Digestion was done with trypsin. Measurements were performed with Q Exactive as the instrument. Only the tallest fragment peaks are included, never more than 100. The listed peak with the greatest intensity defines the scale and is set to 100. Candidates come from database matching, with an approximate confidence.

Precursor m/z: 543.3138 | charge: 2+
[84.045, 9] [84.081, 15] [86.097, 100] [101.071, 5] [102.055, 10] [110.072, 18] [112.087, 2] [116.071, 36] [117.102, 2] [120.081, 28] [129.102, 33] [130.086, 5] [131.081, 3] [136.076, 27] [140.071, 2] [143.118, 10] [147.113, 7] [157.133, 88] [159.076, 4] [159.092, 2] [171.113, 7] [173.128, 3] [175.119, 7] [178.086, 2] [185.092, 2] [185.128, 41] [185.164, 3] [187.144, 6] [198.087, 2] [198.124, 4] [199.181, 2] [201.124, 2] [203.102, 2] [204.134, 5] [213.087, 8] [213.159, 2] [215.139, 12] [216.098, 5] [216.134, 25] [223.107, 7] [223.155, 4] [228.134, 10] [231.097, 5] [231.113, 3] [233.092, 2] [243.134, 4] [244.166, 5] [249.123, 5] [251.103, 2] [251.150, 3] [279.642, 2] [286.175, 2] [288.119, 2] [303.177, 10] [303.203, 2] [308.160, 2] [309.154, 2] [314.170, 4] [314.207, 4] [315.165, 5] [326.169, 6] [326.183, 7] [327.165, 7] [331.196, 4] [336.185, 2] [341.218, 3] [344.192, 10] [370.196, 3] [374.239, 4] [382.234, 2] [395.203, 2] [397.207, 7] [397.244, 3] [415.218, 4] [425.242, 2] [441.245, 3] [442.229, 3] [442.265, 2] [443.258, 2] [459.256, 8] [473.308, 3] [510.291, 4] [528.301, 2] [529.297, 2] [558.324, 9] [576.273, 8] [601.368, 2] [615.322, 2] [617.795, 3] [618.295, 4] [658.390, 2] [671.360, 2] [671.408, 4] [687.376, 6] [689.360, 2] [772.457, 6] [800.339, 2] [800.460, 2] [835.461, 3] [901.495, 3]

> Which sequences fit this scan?
ALETLVQSKP - secure

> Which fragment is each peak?
84.045 [E-H2O immonium]; 84.081 [K-NH3 immonium]; 86.097 [L/I immonium]; 101.071 [Q immonium]; 102.055 [E immonium]; 116.071 [y1]; 157.133 [a2]; 185.128 [b2]; 185.164 [int. LV-CO]; 187.144 [int. TL-CO]; 198.087 [int. QS-H2O]; 198.124 [int. SK-H2O]; 203.102 [int. ET-CO]; 213.087 [int. ET-H2O]; 213.159 [int. LV]; 215.139 [int. TL]; 216.098 [int. QS]; 216.134 [int. SK]; 228.134 [int. VQ]; 231.097 [int. ET]; 243.134 [int. LE]; 244.166 [y2]; 286.175 [a3]; 314.170 [b3]; 314.207 [int. TLV]; 315.165 [int. VQS]; 326.183 [int. QSK-H2O]; 331.196 [y3]; 341.218 [int. LVQ]; 344.192 [int. QSK]; 397.207 [b4-H2O]; 415.218 [b4]; 441.245 [y4-H2O]; 442.229 [y4-NH3]; 442.265 [int. TLVQ]; 443.258 [int. VQSK]; 459.256 [y4]; 510.291 [b5-H2O]; 528.301 [b5]; 558.324 [y5]; 671.408 [y6]; 772.457 [y7]; 901.495 [y8]

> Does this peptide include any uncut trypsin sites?
It has none.

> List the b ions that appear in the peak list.
b2, b3, b4 and b5.

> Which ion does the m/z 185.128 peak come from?
The peak at m/z 185.128 comes from b2, that is, the first 2 residues (AL), charge 1+.